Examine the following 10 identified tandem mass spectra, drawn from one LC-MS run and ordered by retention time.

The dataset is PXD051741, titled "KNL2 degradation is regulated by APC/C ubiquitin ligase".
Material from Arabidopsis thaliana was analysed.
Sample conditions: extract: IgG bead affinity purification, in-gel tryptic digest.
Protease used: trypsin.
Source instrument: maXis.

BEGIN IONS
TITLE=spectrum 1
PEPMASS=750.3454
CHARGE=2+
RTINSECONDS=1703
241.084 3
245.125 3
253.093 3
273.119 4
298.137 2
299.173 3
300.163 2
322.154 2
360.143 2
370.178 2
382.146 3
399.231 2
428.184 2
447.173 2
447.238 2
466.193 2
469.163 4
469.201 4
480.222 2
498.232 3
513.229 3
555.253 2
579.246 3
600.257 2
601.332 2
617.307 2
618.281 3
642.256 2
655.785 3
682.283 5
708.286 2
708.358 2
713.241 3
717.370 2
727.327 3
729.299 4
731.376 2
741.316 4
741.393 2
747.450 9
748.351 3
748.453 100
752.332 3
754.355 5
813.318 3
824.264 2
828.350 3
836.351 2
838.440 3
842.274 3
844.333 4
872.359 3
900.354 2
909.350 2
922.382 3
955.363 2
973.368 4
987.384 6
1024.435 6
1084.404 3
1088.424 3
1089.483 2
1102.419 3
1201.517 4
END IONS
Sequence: AVQLTSSMSASDM(ox)R - 90%
Share of listed intensity explained: 14% | Cleavages seen: 7 of 13 | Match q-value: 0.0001 | Precursor neutral mass: 1498.676 Da | Order taken from the database: A1-Q3, S9-D12, M13-R14
Assignments: 322.154 y2 | 682.283 y6 | 813.318 y7 | 900.354 y8 | 987.384 y9 | 1088.424 y10 | 1201.517 y11 | 299.173 b3 | 618.281 y6-CH4SO | 836.351 y8-CH4SO | 1024.435 y10-CH4SO

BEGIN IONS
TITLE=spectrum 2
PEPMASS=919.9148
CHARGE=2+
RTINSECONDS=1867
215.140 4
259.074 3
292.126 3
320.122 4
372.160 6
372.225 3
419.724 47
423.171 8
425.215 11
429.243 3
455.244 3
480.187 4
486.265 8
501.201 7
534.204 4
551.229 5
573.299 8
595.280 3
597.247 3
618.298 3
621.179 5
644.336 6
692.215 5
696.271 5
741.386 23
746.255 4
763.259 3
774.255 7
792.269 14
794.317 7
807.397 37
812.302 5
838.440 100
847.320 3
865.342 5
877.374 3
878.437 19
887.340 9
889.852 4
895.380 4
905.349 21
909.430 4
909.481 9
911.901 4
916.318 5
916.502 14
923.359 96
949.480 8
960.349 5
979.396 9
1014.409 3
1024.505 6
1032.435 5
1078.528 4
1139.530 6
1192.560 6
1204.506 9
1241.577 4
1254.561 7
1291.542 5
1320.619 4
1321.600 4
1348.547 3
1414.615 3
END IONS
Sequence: EM(ox)LEQNEAAPDAVSYR - 90%
Share of listed intensity explained: 17% | Cleavages seen: 6 of 15 | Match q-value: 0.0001 | Precursor neutral mass: 1837.815 Da | Order taken from the database: E1-E4, N6-E7, P10-V13, S14-R16
Assignments: 425.215 y3 | 807.397 y7 | 878.437 y8 | 949.480 y9 | 1192.560 y11 | 1320.619 y12 | 1032.435 b9 | 1414.615 b13 | 259.074 b2-H2O | 372.160 b3-H2O | 501.201 b4-H2O

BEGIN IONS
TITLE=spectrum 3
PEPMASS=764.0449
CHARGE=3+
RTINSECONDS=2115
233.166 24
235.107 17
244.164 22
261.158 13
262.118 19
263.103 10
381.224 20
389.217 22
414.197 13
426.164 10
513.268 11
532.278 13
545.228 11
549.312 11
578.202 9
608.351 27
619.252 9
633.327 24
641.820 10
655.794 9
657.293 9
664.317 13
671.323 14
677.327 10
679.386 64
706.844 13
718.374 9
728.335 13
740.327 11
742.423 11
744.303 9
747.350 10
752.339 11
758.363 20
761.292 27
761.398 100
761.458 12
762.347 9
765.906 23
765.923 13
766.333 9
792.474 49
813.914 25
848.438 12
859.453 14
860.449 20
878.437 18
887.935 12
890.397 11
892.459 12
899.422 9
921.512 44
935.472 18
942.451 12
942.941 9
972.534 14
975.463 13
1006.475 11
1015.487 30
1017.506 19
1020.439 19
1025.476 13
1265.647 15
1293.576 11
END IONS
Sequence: LFQQM(ox)TLM(ox)TNEEIANIHPK - 99%
Share of listed intensity explained: 45% | Cleavages seen: 11 of 18 | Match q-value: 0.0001 | Precursor neutral mass: 2289.113 Da | Order taken from the database: L1-F2, Q4-M5, T6-L7, T9-E11, N15-I16, P18-K19
Assignments: 244.164 y2 | 381.224 y3 | 608.351 y5 | 679.386 y6 | 792.474 y7 | 921.512 y8 | 1265.647 y11 | 633.327 y11++ | 706.844 y12++ | 813.914 y14++ | 1015.487 y17++ | 677.327 y17+++ | 261.158 b2 | 389.217 b3 | 664.317 b5 | 878.437 b7 | 1025.476 b8 | 942.451 y16-H2O++ | 942.941 y16-NH3++ | 1006.475 y17-H2O++ | 747.350 b6-H2O | 233.166 a2 | 758.363 prec-NH3+++

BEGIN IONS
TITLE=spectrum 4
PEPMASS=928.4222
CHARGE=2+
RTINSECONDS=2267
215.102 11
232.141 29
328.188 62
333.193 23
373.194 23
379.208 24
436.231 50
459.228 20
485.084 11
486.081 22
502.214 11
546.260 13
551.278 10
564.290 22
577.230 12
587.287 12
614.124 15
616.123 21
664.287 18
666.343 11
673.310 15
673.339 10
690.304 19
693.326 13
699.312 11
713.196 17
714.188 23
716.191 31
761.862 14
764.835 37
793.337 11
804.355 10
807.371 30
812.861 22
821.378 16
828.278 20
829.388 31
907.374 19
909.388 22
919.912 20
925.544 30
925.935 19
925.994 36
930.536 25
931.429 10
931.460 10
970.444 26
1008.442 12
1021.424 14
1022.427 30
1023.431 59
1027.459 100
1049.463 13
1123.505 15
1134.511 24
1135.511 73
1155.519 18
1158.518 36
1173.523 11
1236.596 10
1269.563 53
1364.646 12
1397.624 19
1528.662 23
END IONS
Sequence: DVLMQNQGYNEQGFGR - 99%
Share of listed intensity explained: 47% | Cleavages seen: 13 of 15 | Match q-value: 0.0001 | Precursor neutral mass: 1854.830 Da | Order taken from the database: D1-V2, G15-R16
Assignments: 232.141 y2 | 379.208 y3 | 436.231 y4 | 564.290 y5 | 693.326 y6 | 807.371 y7 | 970.444 y8 | 1027.459 y9 | 1155.519 y10 | 1269.563 y11 | 1397.624 y12 | 699.312 y12++ | 1528.662 y13 | 764.835 y13++ | 821.378 y14++ | 215.102 b2 | 328.188 b3 | 459.228 b4 | 587.287 b5 | 829.388 b7 | 1049.463 b9 | 690.304 y12-H2O++ | 812.861 y14-NH3++ | 919.912 prec-NH3++ | 373.194 int. LMQ

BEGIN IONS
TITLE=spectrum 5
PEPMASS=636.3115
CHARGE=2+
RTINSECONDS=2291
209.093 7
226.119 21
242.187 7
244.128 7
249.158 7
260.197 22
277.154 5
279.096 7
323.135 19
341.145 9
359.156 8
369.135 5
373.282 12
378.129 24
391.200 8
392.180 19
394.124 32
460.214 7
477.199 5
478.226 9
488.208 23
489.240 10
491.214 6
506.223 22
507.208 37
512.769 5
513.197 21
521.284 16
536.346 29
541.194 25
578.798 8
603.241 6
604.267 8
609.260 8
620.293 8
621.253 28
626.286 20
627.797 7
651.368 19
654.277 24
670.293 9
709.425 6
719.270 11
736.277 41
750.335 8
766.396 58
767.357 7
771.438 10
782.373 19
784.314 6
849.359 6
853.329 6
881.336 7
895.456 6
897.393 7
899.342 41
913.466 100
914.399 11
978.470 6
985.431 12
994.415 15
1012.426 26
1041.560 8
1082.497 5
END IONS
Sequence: DDKFDDYLIK - 99%
Share of listed intensity explained: 69% | Cleavages seen: 8 of 9 | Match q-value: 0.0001 | Precursor neutral mass: 1270.608 Da | Order taken from the database: I9-K10
Assignments: 260.197 y2 | 373.282 y3 | 536.346 y4 | 651.368 y5 | 766.396 y6 | 913.466 y7 | 1041.560 y8 | 521.284 y8++ | 578.798 y9++ | 359.156 b3 | 506.223 b4 | 621.253 b5 | 736.277 b6 | 899.342 b7 | 1012.426 b8 | 242.187 y2-H2O | 895.456 y7-H2O | 512.769 y8-NH3++ | 341.145 b3-H2O | 488.208 b4-H2O | 603.241 b5-H2O | 881.336 b7-H2O | 994.415 b8-H2O | 627.797 prec-NH3++ | 244.128 int. DK | 249.158 int. YL-CO | 277.154 int. YL | 279.096 int. DY | 378.129 int. FDD | 391.200 int. DKF | 392.180 int. DYL | 394.124 int. DDY | 507.208 int. DDYL | 541.194 int. FDDY

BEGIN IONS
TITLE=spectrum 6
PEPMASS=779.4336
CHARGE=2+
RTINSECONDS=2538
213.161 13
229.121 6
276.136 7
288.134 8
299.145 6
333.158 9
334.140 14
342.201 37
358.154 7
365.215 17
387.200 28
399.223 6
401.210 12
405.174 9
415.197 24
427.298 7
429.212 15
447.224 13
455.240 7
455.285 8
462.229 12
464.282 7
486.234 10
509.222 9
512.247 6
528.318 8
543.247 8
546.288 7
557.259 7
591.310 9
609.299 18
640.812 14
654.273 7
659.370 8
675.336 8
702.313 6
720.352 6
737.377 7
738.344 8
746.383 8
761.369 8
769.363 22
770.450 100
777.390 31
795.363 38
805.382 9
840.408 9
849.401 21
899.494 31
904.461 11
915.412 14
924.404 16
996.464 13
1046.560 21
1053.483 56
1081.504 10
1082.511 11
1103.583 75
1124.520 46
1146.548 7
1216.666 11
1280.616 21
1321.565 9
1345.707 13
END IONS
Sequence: IVEIGFEPSAAVVAR - 90%
Share of listed intensity explained: 34% | Cleavages seen: 6 of 14 | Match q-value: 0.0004 | Precursor neutral mass: 1556.853 Da | Order taken from the database: I1-V2, P8-R15
Assignments: 770.450 y8 | 899.494 y9 | 1046.560 y10 | 1103.583 y11 | 1216.666 y12 | 1345.707 y13 | 213.161 b2 | 342.201 b3 | 455.285 b4 | 659.370 b6 | 334.140 int. GFE | 399.223 int. VEIG | 447.224 int. EIGF

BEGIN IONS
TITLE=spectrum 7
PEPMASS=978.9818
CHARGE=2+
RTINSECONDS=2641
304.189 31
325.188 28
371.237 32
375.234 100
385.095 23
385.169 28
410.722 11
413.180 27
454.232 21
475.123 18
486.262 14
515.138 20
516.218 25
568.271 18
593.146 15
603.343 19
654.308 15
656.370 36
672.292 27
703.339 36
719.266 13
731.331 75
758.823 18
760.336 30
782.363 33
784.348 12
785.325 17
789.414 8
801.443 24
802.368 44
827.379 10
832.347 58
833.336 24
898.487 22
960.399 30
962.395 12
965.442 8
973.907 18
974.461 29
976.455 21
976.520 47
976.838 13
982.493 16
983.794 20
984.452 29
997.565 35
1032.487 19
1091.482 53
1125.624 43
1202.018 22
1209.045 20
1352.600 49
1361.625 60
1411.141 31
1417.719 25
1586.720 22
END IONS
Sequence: DYSSEHIQVLEGLDPVR - 90%
Share of listed intensity explained: 20% | Cleavages seen: 7 of 16 | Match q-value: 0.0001 | Precursor neutral mass: 1955.949 Da | Order taken from the database: D1-H6, L10-E11, G12-L13, P15-R17
Assignments: 371.237 y3 | 486.262 y4 | 656.370 y6 | 898.487 y8 | 997.565 y9 | 1125.624 y10 | 719.266 b6 | 832.347 b7 | 960.399 b8 | 1586.720 b14

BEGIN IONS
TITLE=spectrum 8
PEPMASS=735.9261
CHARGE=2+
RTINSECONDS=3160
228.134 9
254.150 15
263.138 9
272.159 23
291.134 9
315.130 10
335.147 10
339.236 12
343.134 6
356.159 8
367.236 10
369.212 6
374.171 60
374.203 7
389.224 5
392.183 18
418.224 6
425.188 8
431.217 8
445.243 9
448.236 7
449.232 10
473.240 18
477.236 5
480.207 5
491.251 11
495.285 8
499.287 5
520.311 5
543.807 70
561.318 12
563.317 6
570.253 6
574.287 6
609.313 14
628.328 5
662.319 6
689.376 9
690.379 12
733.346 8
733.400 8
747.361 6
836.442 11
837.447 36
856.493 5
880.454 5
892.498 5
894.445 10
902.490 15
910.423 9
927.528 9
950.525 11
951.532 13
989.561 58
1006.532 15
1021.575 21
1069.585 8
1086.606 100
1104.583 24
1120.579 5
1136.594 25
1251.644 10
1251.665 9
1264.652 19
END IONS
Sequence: LGTLPPGLITFWR - 90%
Share of listed intensity explained: 35% | Cleavages seen: 5 of 12 | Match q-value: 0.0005 | Precursor neutral mass: 1469.838 Da | Order taken from the database: L1-T3, G7-I9, T10-R13
Assignments: 609.313 y4 | 892.498 y7 | 989.561 y8 | 495.285 y8++ | 1086.606 y9 | 543.807 y9++ | 272.159 b3 | 1069.585 y9-NH3 | 254.150 b3-H2O | 367.236 b4-H2O | 369.212 int. GTLP

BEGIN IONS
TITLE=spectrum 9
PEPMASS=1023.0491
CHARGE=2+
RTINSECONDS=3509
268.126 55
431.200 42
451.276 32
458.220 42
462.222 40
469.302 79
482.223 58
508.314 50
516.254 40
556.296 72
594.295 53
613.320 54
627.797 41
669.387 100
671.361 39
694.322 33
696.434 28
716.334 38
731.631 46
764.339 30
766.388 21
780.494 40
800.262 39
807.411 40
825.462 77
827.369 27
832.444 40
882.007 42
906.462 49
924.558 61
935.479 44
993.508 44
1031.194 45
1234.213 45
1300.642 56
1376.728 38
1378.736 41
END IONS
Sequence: DLIDVIGVVQSVSPTM(ox)SIR - 90%
Share of listed intensity explained: 28% | Cleavages seen: 7 of 18 | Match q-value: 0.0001 | Precursor neutral mass: 2044.084 Da | Order taken from the database: D1-V5, G7-V8, S13-R19
Assignments: 807.411 y7 | 906.462 y8 | 993.508 y9 | 1376.728 y13 | 556.296 b5 | 669.387 b6 | 825.462 b8 | 924.558 b9

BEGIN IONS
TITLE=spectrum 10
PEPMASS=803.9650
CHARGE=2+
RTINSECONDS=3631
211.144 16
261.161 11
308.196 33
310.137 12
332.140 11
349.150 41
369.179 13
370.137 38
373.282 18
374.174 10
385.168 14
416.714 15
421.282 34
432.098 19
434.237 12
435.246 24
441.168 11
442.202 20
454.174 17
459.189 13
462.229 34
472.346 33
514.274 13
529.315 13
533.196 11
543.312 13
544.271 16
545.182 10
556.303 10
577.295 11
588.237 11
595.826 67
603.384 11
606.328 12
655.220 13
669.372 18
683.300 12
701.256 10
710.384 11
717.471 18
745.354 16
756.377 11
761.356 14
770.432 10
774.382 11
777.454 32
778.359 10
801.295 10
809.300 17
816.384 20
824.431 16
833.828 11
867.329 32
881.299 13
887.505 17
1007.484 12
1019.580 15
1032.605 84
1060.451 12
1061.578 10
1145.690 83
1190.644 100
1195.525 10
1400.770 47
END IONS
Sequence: FSNIISQTLMVLLK - 90%
Share of listed intensity explained: 24% | Cleavages seen: 6 of 13 | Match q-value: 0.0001 | Precursor neutral mass: 1605.915 Da | Order taken from the database: F1-N3, S6-L9, L12-K14
Assignments: 373.282 y3 | 472.346 y4 | 603.384 y5 | 1032.605 y9 | 1145.690 y10 | 349.150 b3 | 462.229 b4 | 434.237 a4